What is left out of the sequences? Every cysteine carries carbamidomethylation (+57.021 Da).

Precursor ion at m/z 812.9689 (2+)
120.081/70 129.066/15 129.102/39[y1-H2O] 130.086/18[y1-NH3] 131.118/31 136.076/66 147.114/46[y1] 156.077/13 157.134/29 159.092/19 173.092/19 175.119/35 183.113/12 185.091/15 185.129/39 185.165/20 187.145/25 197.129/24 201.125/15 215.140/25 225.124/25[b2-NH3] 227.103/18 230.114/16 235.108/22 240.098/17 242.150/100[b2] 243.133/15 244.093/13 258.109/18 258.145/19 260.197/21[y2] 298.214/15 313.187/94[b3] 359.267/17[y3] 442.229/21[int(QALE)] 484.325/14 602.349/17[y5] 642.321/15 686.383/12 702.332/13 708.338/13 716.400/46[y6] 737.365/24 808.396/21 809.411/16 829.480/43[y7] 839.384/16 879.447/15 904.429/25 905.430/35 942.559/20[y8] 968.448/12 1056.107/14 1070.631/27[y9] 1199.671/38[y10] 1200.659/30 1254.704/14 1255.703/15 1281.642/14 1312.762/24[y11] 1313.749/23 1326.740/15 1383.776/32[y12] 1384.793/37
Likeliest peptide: LQALEQLLNNEVLK, high, 99%
Modifications: none
Chemical formula: C72H125N19O23
Monoisotopic mass: 1623.9196 Da
Precursor mass error: +2.3 ppm
Matched intensity: 38%
Backbone bonds with an ion: 11 of 13
Order taken from the database: L1-Q2, N10-E11

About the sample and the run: The digest was prepared with trypsin. The data were collected using HCD fragmentation.